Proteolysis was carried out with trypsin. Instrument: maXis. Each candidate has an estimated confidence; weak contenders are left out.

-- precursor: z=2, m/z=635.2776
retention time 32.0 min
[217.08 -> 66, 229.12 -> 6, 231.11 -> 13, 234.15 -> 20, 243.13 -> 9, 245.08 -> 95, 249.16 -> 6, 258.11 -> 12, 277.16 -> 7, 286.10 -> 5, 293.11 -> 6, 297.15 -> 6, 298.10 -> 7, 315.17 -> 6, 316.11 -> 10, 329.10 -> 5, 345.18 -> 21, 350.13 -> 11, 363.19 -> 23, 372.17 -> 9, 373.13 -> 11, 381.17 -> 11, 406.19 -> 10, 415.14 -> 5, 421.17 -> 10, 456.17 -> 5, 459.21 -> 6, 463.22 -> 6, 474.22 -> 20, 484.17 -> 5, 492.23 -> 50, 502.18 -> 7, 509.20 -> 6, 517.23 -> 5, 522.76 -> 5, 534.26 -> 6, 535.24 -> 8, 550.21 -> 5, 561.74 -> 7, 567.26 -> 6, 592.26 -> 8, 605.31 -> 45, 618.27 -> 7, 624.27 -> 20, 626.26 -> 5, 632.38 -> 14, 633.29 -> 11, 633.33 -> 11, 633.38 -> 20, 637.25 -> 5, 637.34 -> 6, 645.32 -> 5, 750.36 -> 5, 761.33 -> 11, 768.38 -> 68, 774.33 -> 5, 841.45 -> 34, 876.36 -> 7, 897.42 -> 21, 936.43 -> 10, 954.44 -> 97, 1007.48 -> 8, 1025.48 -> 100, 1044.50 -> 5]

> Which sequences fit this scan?
DEAGEYLEESK
Chance of being right: 99%

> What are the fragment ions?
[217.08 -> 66 a2, 229.12 -> 6 ?, 231.11 -> 13 ?, 234.15 -> 20 y2, 243.13 -> 9 int. LE, 245.08 -> 95 b2, 249.16 -> 6 int. YL-CO, 258.11 -> 12 int. EAG, 277.16 -> 7 int. YL, 286.10 -> 5 ?, 293.11 -> 6 int. EY, 297.15 -> 6 ?, 298.10 -> 7 b3-H2O, 315.17 -> 6 ?, 316.11 -> 10 b3, 329.10 -> 5 ?, 345.18 -> 21 y3-H2O, 350.13 -> 11 int. GEY, 363.19 -> 23 y3, 372.17 -> 9 int. LEE, 373.13 -> 11 b4, 381.17 -> 11 ?, 406.19 -> 10 int. EYL, 415.14 -> 5 ?, 421.17 -> 10 int. AGEY, 456.17 -> 5 ?, 459.21 -> 6 int. LEES, 463.22 -> 6 int. GEYL, 474.22 -> 20 y4-H2O, 484.17 -> 5 b5-H2O, 492.23 -> 50 y4, 502.18 -> 7 b5, 509.20 -> 6 ?, 517.23 -> 5 ?, 522.76 -> 5 ?, 534.26 -> 6 ?, 535.24 -> 8 int. EYLE, 550.21 -> 5 ?, 561.74 -> 7 ?, 567.26 -> 6 ?, 592.26 -> 8 ?, 605.31 -> 45 y5, 618.27 -> 7 ?, 624.27 -> 20 ?, 626.26 -> 5 ?, 632.38 -> 14 ?, 633.29 -> 11 ?, 633.33 -> 11 ?, 633.38 -> 20 ?, 637.25 -> 5 ?, 637.34 -> 6 ?, 645.32 -> 5 ?, 750.36 -> 5 y6-H2O, 761.33 -> 11 ?, 768.38 -> 68 y6, 774.33 -> 5 ?, 841.45 -> 34 ?, 876.36 -> 7 ?, 897.42 -> 21 y7, 936.43 -> 10 y8-H2O, 954.44 -> 97 y8, 1007.48 -> 8 y9-H2O, 1025.48 -> 100 y9, 1044.50 -> 5 ?]

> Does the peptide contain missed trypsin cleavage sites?
Count: 0.

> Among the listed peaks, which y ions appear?
y2, y3, y4, y5, y6, y7, y8 and y9.

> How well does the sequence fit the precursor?
theoretical_mz=635.2777; error=-0.2 ppm.

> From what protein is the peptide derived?
Endoplasmin homolog (HSP90-7, Q9STX5), residues 254 to 264; it is shared, with other genes numbering 3.